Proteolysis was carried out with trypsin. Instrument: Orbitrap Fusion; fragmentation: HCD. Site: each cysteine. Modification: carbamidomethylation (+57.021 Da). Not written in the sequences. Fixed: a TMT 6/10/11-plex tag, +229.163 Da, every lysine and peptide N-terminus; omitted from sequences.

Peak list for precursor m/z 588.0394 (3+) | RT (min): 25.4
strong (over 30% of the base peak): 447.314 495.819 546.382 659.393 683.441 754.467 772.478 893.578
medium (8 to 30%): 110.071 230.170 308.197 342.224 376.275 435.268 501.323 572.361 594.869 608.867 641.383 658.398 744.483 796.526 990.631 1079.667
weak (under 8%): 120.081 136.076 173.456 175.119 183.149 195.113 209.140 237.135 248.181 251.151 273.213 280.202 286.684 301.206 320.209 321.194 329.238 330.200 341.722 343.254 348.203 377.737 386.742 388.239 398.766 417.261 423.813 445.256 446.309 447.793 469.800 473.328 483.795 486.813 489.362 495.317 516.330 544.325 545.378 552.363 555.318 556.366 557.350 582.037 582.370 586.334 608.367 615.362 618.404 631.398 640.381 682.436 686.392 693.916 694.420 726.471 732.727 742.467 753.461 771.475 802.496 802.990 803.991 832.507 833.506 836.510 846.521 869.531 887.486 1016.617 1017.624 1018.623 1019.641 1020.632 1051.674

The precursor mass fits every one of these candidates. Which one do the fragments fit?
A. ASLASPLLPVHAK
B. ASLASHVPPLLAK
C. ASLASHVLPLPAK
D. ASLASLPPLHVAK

D; ASLASLPPLHVAK.

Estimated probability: 0.99
Fragment assignments: 110.071 [imm(H)], 195.113 [internal PP], 209.140 [internal HV-CO], 230.170 [tag ion], 237.135 [internal HV], 251.151 [internal LH], 273.213 [a(1)], 301.206 [b(1)], 308.197 [internal LPP], 342.224 [y(4)(2+)], 348.203 [internal PLH], 376.275 [y(1)], 388.239 [b(2)], 398.766 [y(5)(2+)], 445.256 [internal PPLH], 447.314 [y(2)], 473.328 [a(3)], 495.819 [y(7)(2+)], 501.323 [b(3)], 544.325 [internal PPLHV], 546.382 [y(3)], 552.363 [y(8)(2+)], 572.361 [b(4)], 582.037 [parent-H2O(3+)], 582.370 [parent-H2O(3+) 13C], 608.867 [b(10)(2+)], 615.362 [internal PPLHVA], 631.398 [y(10)(2+)], 641.383 [b(5)-H2O], 658.398 [b(11)(2+)], 659.393 [b(5)], 683.441 [y(4)], 693.916 [b(12)(2+)], 694.420 [b(12)(2+) 13C], 744.483 [a(6)], 754.467 [b(6)-H2O], 772.478 [b(6)], 796.526 [y(5)], 869.531 [b(7)], 893.578 [y(6)], 990.631 [y(7)], 1051.674 [a(9)], 1079.667 [b(9)]